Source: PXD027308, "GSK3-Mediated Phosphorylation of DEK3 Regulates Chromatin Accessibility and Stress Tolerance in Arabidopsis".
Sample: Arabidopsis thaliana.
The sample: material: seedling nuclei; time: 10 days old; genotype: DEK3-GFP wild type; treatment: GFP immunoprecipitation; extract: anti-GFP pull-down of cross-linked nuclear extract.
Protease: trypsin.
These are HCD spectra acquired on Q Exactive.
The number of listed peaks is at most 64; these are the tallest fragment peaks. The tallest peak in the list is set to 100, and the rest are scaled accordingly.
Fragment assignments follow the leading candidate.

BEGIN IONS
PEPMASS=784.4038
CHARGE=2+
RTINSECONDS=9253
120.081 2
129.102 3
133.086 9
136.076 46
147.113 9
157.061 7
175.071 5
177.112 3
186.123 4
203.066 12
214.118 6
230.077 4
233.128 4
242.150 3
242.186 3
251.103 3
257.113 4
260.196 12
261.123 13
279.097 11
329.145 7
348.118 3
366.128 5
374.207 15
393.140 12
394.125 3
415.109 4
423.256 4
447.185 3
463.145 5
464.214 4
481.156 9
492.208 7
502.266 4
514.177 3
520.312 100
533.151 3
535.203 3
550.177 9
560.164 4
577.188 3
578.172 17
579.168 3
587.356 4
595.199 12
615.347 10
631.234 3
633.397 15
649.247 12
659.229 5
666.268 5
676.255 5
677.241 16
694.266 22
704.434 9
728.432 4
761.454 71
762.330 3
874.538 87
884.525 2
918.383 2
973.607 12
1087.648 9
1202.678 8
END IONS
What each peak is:
- y_1, 147.11
- y_2, 260.20
- y_3, 423.26
- y_4, 520.31
- y_5, 633.40
- y_6, 704.43
- y_7, 761.45
- y_8, 874.54
- y_9, 973.61
- y_10, 1087.65
- y_11, 1202.68
- b_2, 203.07
- b_3, 366.13
- b_4, 481.16
- b_5, 595.20
- b_6, 694.27
- y_1-H2O, 129.10
- y_2-H2O, 242.19
- b_3-H2O, 348.12
- b_4-H2O, 463.15
- b_5-H2O, 577.19
- b_5-NH3, 578.17
- b_6-H2O, 676.26
- b_6-NH3, 677.24
- b_9-NH3, 918.38
- a_2, 175.07
- a_6, 666.27
- internal NV-CO, 186.12
- internal NV, 214.12
- internal DN, 230.08
- internal PY-CO, 233.13
- internal IGA, 242.15
- internal DY-CO, 251.10
- internal PY, 261.12
- internal DY, 279.10
- internal DNV, 329.15
- internal LPY, 374.21
- internal YDN, 393.14
- internal DYD, 394.13
- internal YDNV, 492.21
- Imm-Y, 136.08
Ranked matches:
  SDYDNVIGALPYLK, confident
Modifications: none
Precursor error: +0.0 ppm
Cleavages seen: 12 of 13
Source protein: Large ribosomal subunit protein bL35c (RPL35, Q8VZ55)
Location: 126-139
Taxon: Arabidopsis thaliana
Precursor neutral mass: 1566.793 Da
Order not shown by the fragments: S1-D2